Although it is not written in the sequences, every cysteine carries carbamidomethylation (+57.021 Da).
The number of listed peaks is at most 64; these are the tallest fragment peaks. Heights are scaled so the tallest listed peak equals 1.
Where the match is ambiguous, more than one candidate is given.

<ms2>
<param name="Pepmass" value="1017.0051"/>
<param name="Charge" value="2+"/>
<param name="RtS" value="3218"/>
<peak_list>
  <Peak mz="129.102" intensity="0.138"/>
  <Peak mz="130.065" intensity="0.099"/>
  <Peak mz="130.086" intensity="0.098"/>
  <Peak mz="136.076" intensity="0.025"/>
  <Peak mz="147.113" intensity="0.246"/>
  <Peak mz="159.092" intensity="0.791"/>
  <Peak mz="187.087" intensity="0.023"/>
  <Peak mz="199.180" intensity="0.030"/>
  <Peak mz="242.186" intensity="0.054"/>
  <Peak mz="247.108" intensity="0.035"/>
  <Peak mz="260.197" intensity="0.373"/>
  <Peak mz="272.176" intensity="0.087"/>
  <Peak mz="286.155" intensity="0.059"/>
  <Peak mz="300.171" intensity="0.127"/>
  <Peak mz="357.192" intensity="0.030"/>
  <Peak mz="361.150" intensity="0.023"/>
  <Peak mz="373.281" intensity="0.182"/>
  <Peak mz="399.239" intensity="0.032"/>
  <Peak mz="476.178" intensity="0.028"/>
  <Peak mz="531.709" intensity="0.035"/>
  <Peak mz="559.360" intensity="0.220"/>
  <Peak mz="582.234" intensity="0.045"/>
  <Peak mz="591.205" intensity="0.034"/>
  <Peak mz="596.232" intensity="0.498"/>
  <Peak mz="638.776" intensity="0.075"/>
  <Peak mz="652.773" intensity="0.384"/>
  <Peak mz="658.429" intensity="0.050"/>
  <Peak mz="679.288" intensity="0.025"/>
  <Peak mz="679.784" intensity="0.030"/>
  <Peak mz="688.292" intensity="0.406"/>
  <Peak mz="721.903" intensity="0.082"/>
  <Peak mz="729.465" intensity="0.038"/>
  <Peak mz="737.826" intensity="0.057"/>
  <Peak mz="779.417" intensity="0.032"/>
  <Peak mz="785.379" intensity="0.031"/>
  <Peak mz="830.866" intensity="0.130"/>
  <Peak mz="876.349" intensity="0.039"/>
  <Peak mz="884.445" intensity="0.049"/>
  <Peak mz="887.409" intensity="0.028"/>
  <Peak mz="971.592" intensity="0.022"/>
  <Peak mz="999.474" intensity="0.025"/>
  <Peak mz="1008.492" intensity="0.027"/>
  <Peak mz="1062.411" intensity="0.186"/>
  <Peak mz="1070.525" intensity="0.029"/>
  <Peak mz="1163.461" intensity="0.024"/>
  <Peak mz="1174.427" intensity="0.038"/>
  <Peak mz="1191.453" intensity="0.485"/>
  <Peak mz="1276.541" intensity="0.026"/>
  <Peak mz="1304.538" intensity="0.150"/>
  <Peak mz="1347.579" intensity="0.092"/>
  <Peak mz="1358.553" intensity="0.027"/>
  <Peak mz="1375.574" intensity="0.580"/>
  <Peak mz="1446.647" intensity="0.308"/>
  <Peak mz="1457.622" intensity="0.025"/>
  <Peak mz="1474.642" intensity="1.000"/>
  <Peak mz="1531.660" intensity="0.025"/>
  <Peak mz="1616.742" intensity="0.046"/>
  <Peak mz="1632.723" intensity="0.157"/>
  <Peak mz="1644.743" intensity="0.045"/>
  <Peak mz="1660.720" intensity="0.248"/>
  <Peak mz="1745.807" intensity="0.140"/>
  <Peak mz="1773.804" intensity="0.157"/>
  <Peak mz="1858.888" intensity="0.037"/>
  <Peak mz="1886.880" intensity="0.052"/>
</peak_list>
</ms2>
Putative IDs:
1) (+26.02)-YGNDDERADEIAVWLLK [0.50]
Assigned peaks:
m/z 129.102: y1-H2O
m/z 130.086: y1-NH3
m/z 136.076: immonium Y
m/z 147.113: y1
m/z 159.092: immonium W
m/z 242.186: y2-H2O
m/z 247.108: b2
m/z 260.197: y2
m/z 272.176: WL-CO internal
m/z 286.155: VW internal
m/z 300.171: WL internal
m/z 357.192: AVW internal
m/z 361.150: b3
m/z 373.281: y3
m/z 399.239: VWL internal
m/z 476.178: b4
m/z 531.709: b9++
m/z 559.360: y4
m/z 591.205: b5
m/z 596.232: b10++
m/z 652.773: b11++
m/z 658.429: y5
m/z 679.288: b12-H2O++
m/z 679.784: b12-NH3++
m/z 688.292: b12++
m/z 721.903: y12++
m/z 729.465: y6
m/z 737.826: b13++
m/z 779.417: y13++
m/z 830.866: b14++
m/z 876.349: b7
m/z 887.409: b15++
m/z 971.592: y8
m/z 1008.492: parent-NH3++
m/z 1062.411: b9
m/z 1163.461: a10
m/z 1174.427: b10-NH3
m/z 1191.453: b10
m/z 1276.541: a11
m/z 1304.538: b11
m/z 1347.579: a12
m/z 1358.553: b12-NH3
m/z 1375.574: b12
m/z 1446.647: a13
m/z 1457.622: b13-NH3
m/z 1474.642: b13
m/z 1632.723: a14
m/z 1660.720: b14
m/z 1745.807: a15
m/z 1773.804: b15
m/z 1858.888: a16
m/z 1886.880: b16

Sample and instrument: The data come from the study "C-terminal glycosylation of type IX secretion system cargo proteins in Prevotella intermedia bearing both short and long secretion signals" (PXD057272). The biological source of the sample is Prevotella intermedia ATCC 25611 = DSM 20706. The study characterises C-terminal glycosylation and signal cleavage of type IX secretion system cargo proteins in Prevotella intermedia, which carry short or long C-terminal signal domains. Membrane and outer membrane vesicle fractions were partially deglycosylated, separated by SDS-PAGE into gel segments and analysed by LC-MS/MS; culture fluid proteins below 10 kDa were analysed to locate cleavage sites. Protein cleavage by trypsin. What were the spectra measured on? Orbitrap Fusion Lumos.